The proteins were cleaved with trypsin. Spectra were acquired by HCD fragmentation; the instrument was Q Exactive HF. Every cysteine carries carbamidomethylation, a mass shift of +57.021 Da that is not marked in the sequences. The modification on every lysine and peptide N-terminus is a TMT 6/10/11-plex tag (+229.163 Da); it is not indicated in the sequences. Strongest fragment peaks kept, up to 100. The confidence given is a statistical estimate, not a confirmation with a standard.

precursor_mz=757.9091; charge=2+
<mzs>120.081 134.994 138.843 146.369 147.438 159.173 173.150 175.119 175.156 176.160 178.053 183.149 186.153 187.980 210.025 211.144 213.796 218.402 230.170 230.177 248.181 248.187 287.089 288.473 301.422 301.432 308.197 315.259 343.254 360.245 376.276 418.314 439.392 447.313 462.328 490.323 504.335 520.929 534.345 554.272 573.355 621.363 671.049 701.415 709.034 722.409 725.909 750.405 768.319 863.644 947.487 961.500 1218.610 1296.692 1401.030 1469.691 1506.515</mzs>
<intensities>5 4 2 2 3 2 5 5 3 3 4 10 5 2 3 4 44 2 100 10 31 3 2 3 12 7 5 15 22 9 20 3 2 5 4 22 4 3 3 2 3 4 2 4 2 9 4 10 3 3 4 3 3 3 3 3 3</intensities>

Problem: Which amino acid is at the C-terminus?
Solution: Lysine [K].

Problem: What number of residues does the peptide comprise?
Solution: It has 8 residues.

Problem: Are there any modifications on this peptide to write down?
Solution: Yes. Modification list: oxidation on M5.

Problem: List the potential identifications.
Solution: LFMEM(ox)NQK
How sure: almost certain, 99%

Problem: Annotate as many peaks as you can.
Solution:
intact tag: 230.170
b(1): 343.254
b(2): 490.323
y(1): 376.276
a(1): 315.259
b(4): 750.405
a(4): 722.409
immonium F: 120.081
b(3): 621.363
y(2): 504.335
y(4)-64: 701.415
a(2): 462.328
precursor-64^2+: 725.909
b(6)-64: 947.487
y(6)-64: 961.500

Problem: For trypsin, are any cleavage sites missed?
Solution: Missed sites: 0.